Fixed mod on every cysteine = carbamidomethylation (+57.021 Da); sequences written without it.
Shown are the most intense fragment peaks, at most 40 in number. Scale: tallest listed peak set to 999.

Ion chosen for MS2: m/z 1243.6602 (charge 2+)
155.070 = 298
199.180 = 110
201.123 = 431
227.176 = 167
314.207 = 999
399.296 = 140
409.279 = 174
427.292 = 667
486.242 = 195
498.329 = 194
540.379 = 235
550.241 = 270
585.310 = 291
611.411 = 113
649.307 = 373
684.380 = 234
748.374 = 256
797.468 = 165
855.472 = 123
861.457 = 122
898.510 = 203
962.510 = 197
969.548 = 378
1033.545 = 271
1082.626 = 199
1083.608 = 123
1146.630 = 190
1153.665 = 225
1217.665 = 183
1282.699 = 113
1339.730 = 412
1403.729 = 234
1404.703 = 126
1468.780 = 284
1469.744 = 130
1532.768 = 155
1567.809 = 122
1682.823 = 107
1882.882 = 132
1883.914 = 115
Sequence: SLLIIAEDVEGEALATLVVNNM[+15.9949]R (confidence 99%)
Modified residues: oxidation on M22
Molecular formula: C107H184N28O37S
Mass error: -1.6 ppm
From protein: Chaperonin GroEL (groEL, A0A177PH18)
Residues the ladder does not order: S1-L2, E7-D8, G11-E12, N20-R23
Fragment matches:
199.18,LL-CO internal
201.12,b(2)
227.18,LL internal
314.21,b(3)
399.30,a(4)
409.28,b(4)-H2O
427.29,b(4)
486.24,y(4)-CH4SO
540.38,b(5)
550.24,y(4)
585.31,y(5)-CH4SO
611.41,b(6)
649.31,y(5)
684.38,y(6)-CH4SO
748.37,y(6)
855.47,b(8)
861.46,y(7)
898.51,y(8)-CH4SO
962.51,y(8)
969.55,y(9)-CH4SO
1033.55,y(9)
1082.63,y(10)-CH4SO
1083.61,b(10)
1146.63,y(10)
1153.67,y(11)-CH4SO
1217.67,y(11)
1339.73,y(13)-CH4SO
1403.73,y(13)
1468.78,y(14)-CH4SO
1532.77,y(14)

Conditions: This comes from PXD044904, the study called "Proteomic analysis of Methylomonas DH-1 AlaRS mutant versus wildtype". Taxon: Methylomonas sp. Conditions of this sample: strain: DH-1; material: cells; medium: nitrate mineral salts medium with 20% methane. Proteins were proteolysed with trypsin. MS instrument: Q Exactive Plus | fragmentation: HCD.